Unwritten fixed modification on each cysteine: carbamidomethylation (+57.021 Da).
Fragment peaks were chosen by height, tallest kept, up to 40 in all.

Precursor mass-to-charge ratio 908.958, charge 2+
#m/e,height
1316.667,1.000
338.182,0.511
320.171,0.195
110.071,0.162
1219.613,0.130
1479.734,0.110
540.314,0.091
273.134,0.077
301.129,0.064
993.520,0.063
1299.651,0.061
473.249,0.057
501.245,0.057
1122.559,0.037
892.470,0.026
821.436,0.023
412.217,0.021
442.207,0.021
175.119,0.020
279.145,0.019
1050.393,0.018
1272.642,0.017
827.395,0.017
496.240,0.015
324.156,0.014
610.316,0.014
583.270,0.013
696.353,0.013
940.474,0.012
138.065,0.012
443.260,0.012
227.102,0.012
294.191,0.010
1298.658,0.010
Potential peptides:
1. SIHYPPETASIMLMAR (99%)
Calculated monoisotopic mass: 1815.9012 Da | Backbone bonds with an ion: 8 of 15
Labelled peaks: [(110.071, "H immonium"), (175.119, "y1"), (227.102, "int. PE"), (273.134, "int. HY-CO"), (301.129, "int. HY"), (320.171, "b3-H2O"), (324.156, "int. PPE"), (338.182, "b3"), (473.249, "y4-NH3"), (496.240, "int. PPETA"), (501.245, "b4"), (583.270, "int. PPETAS"), (610.316, "y11++"), (821.436, "y7"), (892.470, "y8"), (993.520, "y9"), (1122.559, "y10"), (1219.613, "y11"), (1298.658, "y12-H2O"), (1299.651, "y12-NH3"), (1316.667, "y12"), (1479.734, "y13")]

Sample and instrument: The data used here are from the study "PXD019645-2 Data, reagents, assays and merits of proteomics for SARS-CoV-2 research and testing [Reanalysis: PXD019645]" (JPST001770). Proteins were proteolysed with trypsin. The experiment used Orbitrap Fusion Lumos as its mass spectrometer.